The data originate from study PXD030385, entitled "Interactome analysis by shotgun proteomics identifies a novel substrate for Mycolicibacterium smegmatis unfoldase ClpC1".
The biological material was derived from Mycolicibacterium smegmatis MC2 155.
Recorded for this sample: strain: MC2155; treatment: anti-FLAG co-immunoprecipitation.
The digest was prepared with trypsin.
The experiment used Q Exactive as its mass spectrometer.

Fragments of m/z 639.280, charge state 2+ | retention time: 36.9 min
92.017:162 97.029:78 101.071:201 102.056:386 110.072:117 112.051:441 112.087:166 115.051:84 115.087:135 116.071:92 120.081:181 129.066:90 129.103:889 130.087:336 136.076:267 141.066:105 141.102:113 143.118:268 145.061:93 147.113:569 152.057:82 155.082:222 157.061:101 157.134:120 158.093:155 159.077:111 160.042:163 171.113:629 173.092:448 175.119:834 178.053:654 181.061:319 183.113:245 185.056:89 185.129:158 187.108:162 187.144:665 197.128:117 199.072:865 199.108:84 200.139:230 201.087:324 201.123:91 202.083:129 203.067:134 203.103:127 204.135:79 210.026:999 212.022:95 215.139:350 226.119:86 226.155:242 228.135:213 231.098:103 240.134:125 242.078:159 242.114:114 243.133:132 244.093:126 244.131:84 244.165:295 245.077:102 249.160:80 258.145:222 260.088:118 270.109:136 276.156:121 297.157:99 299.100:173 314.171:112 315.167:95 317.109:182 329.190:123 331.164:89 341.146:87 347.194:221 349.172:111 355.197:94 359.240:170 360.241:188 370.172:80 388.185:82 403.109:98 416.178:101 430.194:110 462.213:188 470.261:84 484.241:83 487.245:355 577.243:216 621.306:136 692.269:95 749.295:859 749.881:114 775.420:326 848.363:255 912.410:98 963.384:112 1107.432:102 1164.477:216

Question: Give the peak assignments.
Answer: 147.11 is y1; 276.16 is y2; 347.19 is y3; 462.21 is y4; 577.24 is y5; 692.27 is y6; 749.30 is y7; 848.36 is y8; 963.38 is y9; 1107.43 is y11; 1164.48 is y12; 171.11 is b2; 228.14 is b3; 315.17 is b4; 430.19 is b5; 129.10 is y1-H2O; 130.09 is y1-NH3; 258.15 is y2-H2O; 416.18 is y8-NH3²⁺; 297.16 is b4-H2O; 143.12 is a2; 200.14 is a3; 202.08 is int GGS; 242.08 is int GSD-H2O; 260.09 is int GSD; 317.11 is int GGSD; 403.11 is int GDDD; 102.06 is imm. E

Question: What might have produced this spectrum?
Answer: LGGSDVGDDDAEK [0.99]

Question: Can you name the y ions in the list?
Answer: y1, y2, y3, y4, y5, y6, y7, y8, y9, y11 and y12.